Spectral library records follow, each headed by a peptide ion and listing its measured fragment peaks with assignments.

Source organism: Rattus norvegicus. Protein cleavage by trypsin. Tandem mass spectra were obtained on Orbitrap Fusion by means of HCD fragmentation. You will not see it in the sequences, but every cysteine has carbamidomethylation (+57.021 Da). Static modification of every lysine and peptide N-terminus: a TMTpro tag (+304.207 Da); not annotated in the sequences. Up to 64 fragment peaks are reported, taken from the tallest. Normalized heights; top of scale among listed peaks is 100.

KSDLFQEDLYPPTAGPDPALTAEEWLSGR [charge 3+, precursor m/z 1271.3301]
136.0757 3 Imm-Y
173.5005 6
175.1189 4 y1
181.0971 3
213.0870 4
230.1702 8
233.1803 3
252.1342 6
270.1083 4 internal GPD
278.1501 3 internal PPT-18
296.1604 7 internal PPT
305.2144 6 intact tag
319.1725 5 y3
323.1715 4
339.2025 3
349.1870 4
367.1974 9 internal PPTA
424.2194 5 internal PPTAG
432.2566 4 y4
451.3201 4
470.2914 21 b3^2
526.8337 5 b4^2
539.2462 6 internal PTAGPD
586.3707 3
600.3672 5 b5^2
600.8695 8 b5^2 iso1
618.3357 8 y5
636.2986 28
650.9006 3
664.3970 12 b6^2
728.9186 9 b7^2
737.5165 6 b1
747.3790 6 y6
750.9403 3
777.9240 4 b8-17^2
785.9307 3
786.4318 76 b8^2
786.9333 100 b8^2 iso1
828.9762 4
829.4782 12
842.9742 20 b9^2
843.4752 34 b9^2 iso1
911.0093 8
924.5056 4 b10^2
925.0075 7 b10^2 iso1
934.9637 5
939.5751 8 b3
947.4584 4 y8
982.9889 14 y19^2
983.4911 28 y19^2 iso1
983.9921 39 y19^2 iso2
1048.5060 8 y9
1128.5962 4
1161.5911 3 y10
1162.5927 4 y10 iso1
1199.7271 3 b5
1329.6805 25 y12
1330.6836 40 y12 iso1
1412.7238 3
1416.7400 3
1417.7426 5
1572.8606 4
1599.7841 5
1965.9746 3
Confidence: 0.99

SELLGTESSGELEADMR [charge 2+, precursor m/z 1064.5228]
138.0548 4
158.0922 4 y1-17
173.1495 3
173.4981 11
173.5027 4
175.1189 17 y1
179.1695 2
204.0865 3
230.1700 17
232.1768 4
233.1800 8
289.1327 8 y2-17
305.2142 16 intact tag
306.1593 100 y2
323.2249 3
348.2561 3
364.2513 4 a1
388.2877 4
392.2463 13 b1
404.1595 3 y3-17
404.2828 3
418.2988 2
419.2574 3
421.1860 3 y3
434.2567 2
451.3195 9
492.2232 9 y4
493.2941 6 a2
521.2886 32 b2
564.2948 5
587.3836 4
598.3884 2
606.3774 8 a3
634.3724 28 b3
706.3676 3
719.4619 3 a4
734.3491 8 y6
747.4565 18 b4
804.4773 5 b5
808.5252 3
819.4531 3
820.4559 4
833.4862 5
848.4703 3
863.3936 3 y7
865.4213 7
905.5244 4 b6
920.4102 2 y8
1007.4465 3 y9
1034.5688 7 b7
1055.5162 3 prec-18^2
1094.4761 8 y10
1223.5203 4 y11
1324.5634 4 y12
1381.5892 15 y13
1394.6951 2 b11
1494.6722 7 y14
1573.7152 2
1607.7581 3 y15
1822.8904 5 b15
1954.9006 3
1966.9009 3
1967.9010 11
1970.9149 6
Confidence: 0.99